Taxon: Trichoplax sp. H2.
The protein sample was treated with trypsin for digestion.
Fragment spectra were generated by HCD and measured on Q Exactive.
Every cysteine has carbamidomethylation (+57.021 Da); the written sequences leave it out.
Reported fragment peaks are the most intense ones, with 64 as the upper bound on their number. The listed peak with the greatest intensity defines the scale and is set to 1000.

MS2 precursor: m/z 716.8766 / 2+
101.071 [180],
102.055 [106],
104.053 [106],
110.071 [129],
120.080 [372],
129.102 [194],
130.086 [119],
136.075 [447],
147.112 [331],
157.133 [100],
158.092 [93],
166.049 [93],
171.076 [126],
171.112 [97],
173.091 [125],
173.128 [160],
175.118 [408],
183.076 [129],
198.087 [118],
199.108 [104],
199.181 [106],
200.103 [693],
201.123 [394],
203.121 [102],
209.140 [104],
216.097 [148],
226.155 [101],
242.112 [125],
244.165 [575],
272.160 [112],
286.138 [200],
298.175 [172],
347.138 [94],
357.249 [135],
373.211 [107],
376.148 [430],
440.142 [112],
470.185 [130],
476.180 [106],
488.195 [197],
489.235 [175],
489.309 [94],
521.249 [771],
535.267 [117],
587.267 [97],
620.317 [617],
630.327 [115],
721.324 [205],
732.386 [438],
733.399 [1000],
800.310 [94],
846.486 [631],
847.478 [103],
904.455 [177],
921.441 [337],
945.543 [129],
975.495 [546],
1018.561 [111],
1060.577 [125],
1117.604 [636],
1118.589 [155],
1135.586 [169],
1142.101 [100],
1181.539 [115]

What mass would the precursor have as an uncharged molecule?
The value is 1431.739 Da, the product of (m/z − 1.00728) and 2.

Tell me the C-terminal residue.
R (arginine).

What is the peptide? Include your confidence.
1. SDIGDVILVGGMTR, 98%

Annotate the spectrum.
| m/z | ion |
|---|---|
| 104.053 | imm(M) |
| 158.092 | y1-NH3 |
| 175.118 | y1 |
| 286.138 | int DIG |
| 470.185 | b5-H2O |
| 488.195 | b5 |
| 521.249 | y5 |
| 587.267 | b6 |
| 620.317 | y6 |
| 733.399 | y7 |
| 846.486 | y8 |
| 945.543 | y9 |
| 1060.577 | y10 |
| 1117.604 | y11 |
Looks chimeric with: AQM(ox)EYFNTQTALPYDLPK, 3+, precursor 716.01. Ions: y1 147.112, b2 200.103, y2 244.165, b3 347.138, y3 357.249, b4 476.180, y6 732.386